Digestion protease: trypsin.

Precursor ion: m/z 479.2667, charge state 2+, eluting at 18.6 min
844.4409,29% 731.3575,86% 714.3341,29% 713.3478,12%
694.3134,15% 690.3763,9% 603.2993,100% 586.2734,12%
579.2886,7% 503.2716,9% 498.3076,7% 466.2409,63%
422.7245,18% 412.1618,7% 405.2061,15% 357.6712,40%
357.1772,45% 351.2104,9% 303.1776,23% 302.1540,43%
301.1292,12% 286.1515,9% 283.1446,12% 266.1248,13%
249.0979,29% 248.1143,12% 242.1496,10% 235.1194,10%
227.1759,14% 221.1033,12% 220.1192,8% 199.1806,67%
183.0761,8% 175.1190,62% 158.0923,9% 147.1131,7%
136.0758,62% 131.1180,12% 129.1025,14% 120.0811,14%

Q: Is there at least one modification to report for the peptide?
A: No.

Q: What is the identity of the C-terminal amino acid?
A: R = arginine.

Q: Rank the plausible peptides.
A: ILQHYQR (99%)

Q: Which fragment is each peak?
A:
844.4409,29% [y6] 731.3575,86% [y5] 714.3341,29% [y5-NH3] 713.3478,12% [?]
694.3134,15% [?] 690.3763,9% [?] 603.2993,100% [y4] 586.2734,12% [y4-NH3]
579.2886,7% [?] 503.2716,9% [?] 498.3076,7% [?] 466.2409,63% [y3]
422.7245,18% [y6++] 412.1618,7% [?] 405.2061,15% [?] 357.6712,40% [y5-NH3++]
357.1772,45% [?] 351.2104,9% [?] 303.1776,23% [y2] 302.1540,43% [y4++]
301.1292,12% [internal-HY] 286.1515,9% [y2-NH3] 283.1446,12% [?] 266.1248,13% [internal-QH]
249.0979,29% [?] 248.1143,12% [?] 242.1496,10% [internal-LQ] 235.1194,10% [?]
227.1759,14% [b2] 221.1033,12% [?] 220.1192,8% [?] 199.1806,67% [a2]
183.0761,8% [?] 175.1190,62% [y1] 158.0923,9% [y1-NH3] 147.1131,7% [?]
136.0758,62% [imm. Y] 131.1180,12% [?] 129.1025,14% [?] 120.0811,14% [?]

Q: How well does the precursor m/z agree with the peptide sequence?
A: The m/z calculates to 479.2669, so the error is -0.4 ppm.

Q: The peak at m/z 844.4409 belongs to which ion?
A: m/z 844.4409: y6, the last 6 residues (LQHYQR), charge 1+.